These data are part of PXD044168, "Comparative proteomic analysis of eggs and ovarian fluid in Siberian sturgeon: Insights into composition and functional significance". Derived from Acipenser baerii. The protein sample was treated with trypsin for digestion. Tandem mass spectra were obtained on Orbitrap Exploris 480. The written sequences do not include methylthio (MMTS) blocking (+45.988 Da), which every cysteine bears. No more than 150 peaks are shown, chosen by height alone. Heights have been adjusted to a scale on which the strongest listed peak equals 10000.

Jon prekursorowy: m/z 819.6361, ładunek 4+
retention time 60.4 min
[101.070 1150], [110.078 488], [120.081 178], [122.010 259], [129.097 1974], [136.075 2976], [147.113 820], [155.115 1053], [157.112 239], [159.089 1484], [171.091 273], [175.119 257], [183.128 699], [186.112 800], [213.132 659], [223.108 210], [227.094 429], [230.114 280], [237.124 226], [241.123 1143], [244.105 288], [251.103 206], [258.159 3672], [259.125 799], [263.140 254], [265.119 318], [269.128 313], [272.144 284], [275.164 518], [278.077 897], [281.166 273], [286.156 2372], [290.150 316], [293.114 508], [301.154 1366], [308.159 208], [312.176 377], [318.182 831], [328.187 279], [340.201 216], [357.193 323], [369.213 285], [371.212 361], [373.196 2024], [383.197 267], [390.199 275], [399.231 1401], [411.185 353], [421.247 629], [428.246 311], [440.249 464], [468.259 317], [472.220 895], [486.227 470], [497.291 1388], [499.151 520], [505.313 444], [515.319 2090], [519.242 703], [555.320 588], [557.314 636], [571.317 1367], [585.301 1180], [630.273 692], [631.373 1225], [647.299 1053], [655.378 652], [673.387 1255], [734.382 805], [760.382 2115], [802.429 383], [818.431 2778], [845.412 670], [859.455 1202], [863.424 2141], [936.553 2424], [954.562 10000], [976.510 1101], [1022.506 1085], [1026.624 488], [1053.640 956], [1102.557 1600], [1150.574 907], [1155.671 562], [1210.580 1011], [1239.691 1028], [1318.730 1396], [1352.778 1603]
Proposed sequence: KTQNVYELQEDGVQGVCQTSYVIQEDQK (high)
Modified residues: only the fixed ones | Chemical formula: C138H219N37O51S2 | Precursor mass error: +0.9 ppm | Explained intensity: 22% | From protein: Guanylate cyclase (EOD39_8564, A0A662YZ26) | Observed mass: 3274.515 Da | Order not fixed by the main ion series: K1-V5, Q9-G15, V16-Q18, T19-S20, D26-Q27
Fragment annotation:
147.11	y1
390.20	y3
519.24	y4
647.30	y5
760.38	y6
859.46	y7
1022.51	y8
1210.58	y10
571.32	b5
734.38	b6
863.42	b7
976.51	b8
845.41	b15(2+)
630.27	y5-NH3
340.20	b3-H2O
101.07	imm. Q
136.08	imm. Y
Probably mixed in: WVLDAVPAIGTPSALK [z=2] - b2 286.16, y5 515.32, b5 585.30, y7 673.39, y10 954.56, y13 1239.69, y14 1352.78